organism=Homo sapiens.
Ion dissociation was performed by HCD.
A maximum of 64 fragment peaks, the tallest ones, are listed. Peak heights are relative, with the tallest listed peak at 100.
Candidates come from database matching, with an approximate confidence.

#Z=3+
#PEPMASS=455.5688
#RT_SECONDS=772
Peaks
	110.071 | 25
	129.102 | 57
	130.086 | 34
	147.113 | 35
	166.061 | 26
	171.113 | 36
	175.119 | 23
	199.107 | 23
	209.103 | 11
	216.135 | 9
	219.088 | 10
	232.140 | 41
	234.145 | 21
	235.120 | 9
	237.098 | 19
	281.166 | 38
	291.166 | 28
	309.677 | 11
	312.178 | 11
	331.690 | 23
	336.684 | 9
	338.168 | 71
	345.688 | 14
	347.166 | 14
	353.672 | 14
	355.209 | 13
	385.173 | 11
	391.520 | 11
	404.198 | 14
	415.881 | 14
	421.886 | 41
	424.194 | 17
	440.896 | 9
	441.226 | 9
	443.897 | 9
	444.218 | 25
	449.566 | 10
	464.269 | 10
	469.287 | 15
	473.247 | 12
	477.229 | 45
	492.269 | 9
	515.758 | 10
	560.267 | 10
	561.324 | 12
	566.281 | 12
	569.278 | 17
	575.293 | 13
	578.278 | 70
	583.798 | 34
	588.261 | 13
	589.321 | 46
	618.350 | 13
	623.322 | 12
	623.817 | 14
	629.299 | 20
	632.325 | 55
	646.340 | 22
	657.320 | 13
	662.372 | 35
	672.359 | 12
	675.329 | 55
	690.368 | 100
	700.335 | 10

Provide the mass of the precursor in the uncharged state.
In daltons, 1363.685, from (m/z − 1.00728) × 3.

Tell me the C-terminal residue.
K = lysine.

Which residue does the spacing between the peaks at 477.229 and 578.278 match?
They sit 101.049 apart, and that matches threonine (T) (residue mass 101.048).

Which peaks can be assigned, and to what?
147.113 (y1), 234.145 (y2), 291.166 (y3), 477.229 (y5), 578.278 (y6), 675.329 (y7), 338.168 (y7++), 583.798 (y11++), 632.325 (y12++), 421.886 (y12+++), 199.107 (b2), 690.368 (b6), 345.688 (b6++), 473.247 (b9++), 566.281 (b11++), 129.102 (y1-H2O), 130.086 (y1-NH3), 216.135 (y2-H2O), 560.267 (y6-H2O), 657.320 (y7-H2O), 623.322 (y12-H2O++), 623.817 (y12-NH3++), 672.359 (b6-H2O), 336.684 (b6-H2O++), 171.113 (a2), 662.372 (a6), 449.566 (prec-H2O+++), 235.120 (int. PH), 355.209 (int. PTR), 385.173 (int. PTGQ[+0.9840]), 492.269 (int. TRPH), 589.321 (int. PTRPH), 110.071 (imm. H)

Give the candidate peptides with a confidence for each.
1. TPTRPHPTGQ[+0.9840]GSK (prob. 0.99)